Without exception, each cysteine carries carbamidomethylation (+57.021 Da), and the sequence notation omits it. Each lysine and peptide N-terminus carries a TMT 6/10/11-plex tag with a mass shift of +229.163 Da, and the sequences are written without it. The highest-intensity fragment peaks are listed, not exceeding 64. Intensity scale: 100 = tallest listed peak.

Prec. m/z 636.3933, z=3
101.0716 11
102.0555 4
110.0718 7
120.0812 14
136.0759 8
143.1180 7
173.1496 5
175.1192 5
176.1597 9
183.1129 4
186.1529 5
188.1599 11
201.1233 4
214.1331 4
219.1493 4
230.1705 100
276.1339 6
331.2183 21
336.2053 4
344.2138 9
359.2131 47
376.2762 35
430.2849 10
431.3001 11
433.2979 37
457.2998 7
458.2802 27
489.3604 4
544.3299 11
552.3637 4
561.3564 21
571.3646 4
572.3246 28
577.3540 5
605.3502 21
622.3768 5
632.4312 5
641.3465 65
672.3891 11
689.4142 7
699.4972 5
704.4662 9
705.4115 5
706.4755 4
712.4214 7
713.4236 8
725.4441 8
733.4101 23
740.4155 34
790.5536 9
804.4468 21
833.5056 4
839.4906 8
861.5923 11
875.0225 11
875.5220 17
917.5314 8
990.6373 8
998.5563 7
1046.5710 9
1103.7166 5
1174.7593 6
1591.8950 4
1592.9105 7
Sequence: EVFQALEAGKK, 98%
Formula: C79[13C]12H150N17[15N]3O23; Share of listed intensity explained: 50%; Observed mass: 1906.158 Da
Identified fragments:
| m/z | ion |
|---|---|
| 230.17 | cleaved tag |
| 359.21 | b1 |
| 376.28 | y1 |
| 458.28 | b2 |
| 733.41 | b4 |
| 331.22 | a1 |
| 605.35 | b3 |
| 804.45 | b5 |
| 120.08 | imm. F |
| 861.59 | y4 |
| 431.30 | y4 2+ |
| 101.07 | imm. Q |
| 430.28 | a2 |
| 790.55 | y3 |
| 1046.57 | b7 |
| 990.64 | y5 |
| 917.53 | b6 |
| 725.44 | y9 2+ |
| 1174.76 | y7 |
| 577.35 | a3 |
| 705.41 | a4 |
| 1103.72 | y6 |
| 552.36 | y6 2+ |
| 102.06 | imm. E |

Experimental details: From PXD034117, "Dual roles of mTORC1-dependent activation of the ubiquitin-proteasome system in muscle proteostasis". Derived from Mus musculus. Sample conditions: material: skeletal muscle. Digestion: trypsin. Which instrument? Q Exactive HF.